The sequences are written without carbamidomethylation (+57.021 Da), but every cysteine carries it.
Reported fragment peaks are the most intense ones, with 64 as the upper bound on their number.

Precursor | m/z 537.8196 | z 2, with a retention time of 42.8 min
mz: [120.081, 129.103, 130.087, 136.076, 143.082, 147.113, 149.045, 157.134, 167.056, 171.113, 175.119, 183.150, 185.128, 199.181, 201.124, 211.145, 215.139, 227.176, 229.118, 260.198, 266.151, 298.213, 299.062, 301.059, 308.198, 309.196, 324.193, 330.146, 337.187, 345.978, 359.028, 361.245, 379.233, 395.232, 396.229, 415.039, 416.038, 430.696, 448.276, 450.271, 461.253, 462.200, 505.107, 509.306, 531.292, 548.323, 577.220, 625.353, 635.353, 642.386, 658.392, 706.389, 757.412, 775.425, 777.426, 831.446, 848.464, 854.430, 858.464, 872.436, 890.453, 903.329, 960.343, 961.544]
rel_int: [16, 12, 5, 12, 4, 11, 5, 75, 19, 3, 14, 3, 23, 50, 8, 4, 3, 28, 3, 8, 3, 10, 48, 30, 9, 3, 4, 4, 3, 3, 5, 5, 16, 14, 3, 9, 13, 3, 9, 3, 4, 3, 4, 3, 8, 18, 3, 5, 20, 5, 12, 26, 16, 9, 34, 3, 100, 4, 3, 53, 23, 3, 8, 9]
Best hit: ILAAASPYIR (confident, 99%)
Mods: none
Chemical formula: C50H83N13O13
Matched intensity: 38%
Protein: Gigaxonin (GAN, Q9H2C0)
Location: 47-56
Marked peaks: y8 848.464, a2 199.181, y7 777.426, b2 227.176, y6 706.389, y5 635.353, y4 548.323, y1 175.119, Y immonium 136.076, b3 298.213, y9 961.544, y4-NH3 531.292, b6-H2O 509.306

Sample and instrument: Organism of origin: Homo sapiens. Fragmentation was carried out by HCD.